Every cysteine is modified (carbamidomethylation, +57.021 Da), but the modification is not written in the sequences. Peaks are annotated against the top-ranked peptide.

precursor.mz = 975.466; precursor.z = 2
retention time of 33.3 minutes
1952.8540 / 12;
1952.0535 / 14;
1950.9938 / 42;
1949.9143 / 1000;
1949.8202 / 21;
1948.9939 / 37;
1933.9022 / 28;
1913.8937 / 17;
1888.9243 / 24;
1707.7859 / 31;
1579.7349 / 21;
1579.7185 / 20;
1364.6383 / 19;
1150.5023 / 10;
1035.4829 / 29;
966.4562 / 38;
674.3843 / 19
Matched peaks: y5 674.38, prec-H2O++ 966.46, y8 1035.48, y9 1150.50, y11 1364.64, y13 1579.73, y14 1707.79, prec 1949.91
Putative peptide: ELQSQTLDDMDLEKER (0.90)
Modified residues: none
Matched intensity: 84%
Cleavages seen: 6 of 15
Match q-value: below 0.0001
From protein: Elongation factor 4 (lepA, A0A3M7LFE7)
Species: Chryseobacterium nematophagum
Precursor neutral mass: 1948.917 Da

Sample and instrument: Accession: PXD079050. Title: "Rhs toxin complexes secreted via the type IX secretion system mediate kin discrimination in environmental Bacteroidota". The sample is from Chryseobacterium nematophagum. Experimental condition: material: culture supernatant (secreted proteins); time: overnight culture; extract: TCA precipitation. The sample was digested using trypsin. Note that the instrument was timsTOF HT.